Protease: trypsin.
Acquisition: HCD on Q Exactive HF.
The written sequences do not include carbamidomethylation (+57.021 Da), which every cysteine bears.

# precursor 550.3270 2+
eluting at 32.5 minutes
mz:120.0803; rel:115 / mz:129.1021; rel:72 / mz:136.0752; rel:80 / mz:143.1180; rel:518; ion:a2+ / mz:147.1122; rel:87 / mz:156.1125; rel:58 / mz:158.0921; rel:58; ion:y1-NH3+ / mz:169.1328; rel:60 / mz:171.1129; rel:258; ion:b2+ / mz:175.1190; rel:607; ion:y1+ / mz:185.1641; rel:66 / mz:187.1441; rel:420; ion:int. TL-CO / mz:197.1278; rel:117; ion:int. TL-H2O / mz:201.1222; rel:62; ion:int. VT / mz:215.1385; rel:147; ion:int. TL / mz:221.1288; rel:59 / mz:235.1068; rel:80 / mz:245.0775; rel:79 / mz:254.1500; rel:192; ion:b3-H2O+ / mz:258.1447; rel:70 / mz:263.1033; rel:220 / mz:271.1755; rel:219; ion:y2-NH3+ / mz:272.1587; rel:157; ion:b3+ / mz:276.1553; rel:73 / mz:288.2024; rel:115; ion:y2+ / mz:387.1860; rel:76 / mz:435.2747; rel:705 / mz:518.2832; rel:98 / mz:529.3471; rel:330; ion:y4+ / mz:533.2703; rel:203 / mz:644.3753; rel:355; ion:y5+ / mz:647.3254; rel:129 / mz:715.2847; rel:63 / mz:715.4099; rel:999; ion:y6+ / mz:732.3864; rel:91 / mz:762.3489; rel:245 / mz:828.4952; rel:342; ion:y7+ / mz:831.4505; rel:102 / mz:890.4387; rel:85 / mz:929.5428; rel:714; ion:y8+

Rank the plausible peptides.
1) AVTLADQIIR	99%

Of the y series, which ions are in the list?
y1, y2, y4, y5, y6, y7 and y8.

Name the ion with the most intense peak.
At m/z 715.4099 the ion is y6+, which denotes the last 6 residues (ADQIIR), charge 1+.

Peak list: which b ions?
b2 and b3.

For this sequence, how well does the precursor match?
Taking 550.3271 as the calculated m/z, the error equals -0.2 ppm.